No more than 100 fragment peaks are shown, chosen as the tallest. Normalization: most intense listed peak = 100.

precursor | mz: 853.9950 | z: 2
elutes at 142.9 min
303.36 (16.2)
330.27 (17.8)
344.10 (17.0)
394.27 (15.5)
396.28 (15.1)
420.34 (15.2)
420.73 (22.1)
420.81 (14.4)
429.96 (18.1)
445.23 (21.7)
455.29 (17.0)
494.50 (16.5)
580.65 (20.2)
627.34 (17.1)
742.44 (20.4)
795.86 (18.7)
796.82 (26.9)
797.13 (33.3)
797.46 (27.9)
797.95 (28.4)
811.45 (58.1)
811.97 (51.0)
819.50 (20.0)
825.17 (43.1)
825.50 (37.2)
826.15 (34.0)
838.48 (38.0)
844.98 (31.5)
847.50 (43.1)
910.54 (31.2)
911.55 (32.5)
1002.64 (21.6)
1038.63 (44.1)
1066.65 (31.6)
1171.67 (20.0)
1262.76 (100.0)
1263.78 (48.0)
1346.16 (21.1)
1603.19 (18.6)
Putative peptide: (-17.03)-QLPAYLKRLPVPESI
Confidence: 90%
Could also be: none
Mods: cyclisation to pyroglutamate on the N-terminus
Calculated mass: 1705.9767 Da
Bond coverage: 4 of 14
Protein: CDGSH iron-sulfur domain-containing protein 2 (CISD2, Q8N5K1)
Neutral mass: 1705.975 Da
Matched peaks: y4 = 445.23, b7 = 797.46, y8 = 910.54, y8 isotope = 911.55, y9 = 1038.63, b9 = 1066.65, b11 = 1262.76

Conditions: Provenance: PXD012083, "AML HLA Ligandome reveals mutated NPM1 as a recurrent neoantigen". Organism(s): Homo sapiens. Sample conditions: material: peripheral blood mononuclear cells; clinical group: acute myeloid leukemia; extract: HLA-bound peptides (immunoprecipitation). The peptides were analyzed without enzymatic digestion. MS2 fragmentation method: CID.